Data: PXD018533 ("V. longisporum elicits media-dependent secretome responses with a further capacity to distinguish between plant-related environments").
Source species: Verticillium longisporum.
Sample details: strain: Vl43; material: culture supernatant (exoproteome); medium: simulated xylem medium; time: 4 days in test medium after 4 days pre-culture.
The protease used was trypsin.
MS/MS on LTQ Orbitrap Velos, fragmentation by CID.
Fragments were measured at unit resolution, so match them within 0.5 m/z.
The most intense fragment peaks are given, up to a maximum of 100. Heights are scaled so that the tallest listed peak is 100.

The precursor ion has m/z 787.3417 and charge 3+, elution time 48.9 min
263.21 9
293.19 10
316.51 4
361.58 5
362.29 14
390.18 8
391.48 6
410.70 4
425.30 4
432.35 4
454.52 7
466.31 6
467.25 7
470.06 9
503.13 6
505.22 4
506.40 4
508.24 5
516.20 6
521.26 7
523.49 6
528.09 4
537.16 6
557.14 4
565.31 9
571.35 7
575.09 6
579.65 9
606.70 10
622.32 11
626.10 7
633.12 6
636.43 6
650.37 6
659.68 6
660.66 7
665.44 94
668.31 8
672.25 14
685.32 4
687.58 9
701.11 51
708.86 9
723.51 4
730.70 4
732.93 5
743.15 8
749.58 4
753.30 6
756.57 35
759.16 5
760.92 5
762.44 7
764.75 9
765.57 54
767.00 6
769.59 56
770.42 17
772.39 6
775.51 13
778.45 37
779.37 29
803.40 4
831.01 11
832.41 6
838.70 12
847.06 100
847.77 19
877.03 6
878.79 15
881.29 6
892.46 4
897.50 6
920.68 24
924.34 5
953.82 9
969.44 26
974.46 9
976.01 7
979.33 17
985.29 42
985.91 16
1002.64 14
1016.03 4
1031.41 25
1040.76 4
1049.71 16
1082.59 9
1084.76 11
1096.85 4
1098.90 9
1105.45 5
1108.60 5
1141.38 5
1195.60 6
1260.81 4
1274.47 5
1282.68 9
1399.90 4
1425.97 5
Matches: {"DFEEFYEAN[Deamidated]GAAHVPSEFSGR": "probable, 90%"}
Chemical formula: C105H142N26O37 | Calculated mass: 2359.0029 Da | Intensity explained: 42% | Cleavages seen: 10 of 20 | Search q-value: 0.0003 | Residues whose order the peaks leave open: D1-F2, N9-G10, A12-E17, F18-R21
Explained peaks: b(2) = 263.21, y(4) = 466.31, b(4)-H2O = 503.13, b(4) = 521.26, y(16)^3 = 565.31, y(11)^2 = 579.65, y(13)^2 = 665.44, b(5) = 668.31, y(14)^2 = 701.11, y(15)-H2O^2 = 756.57, y(15)^2 = 765.57, b(15)-H2O^2 = 831.01, y(16)^2 = 847.06, y(17)^2 = 920.68, y(18)^2 = 985.29, b(8) = 1031.41, y(19)^2 = 1049.71, b(11) = 1274.47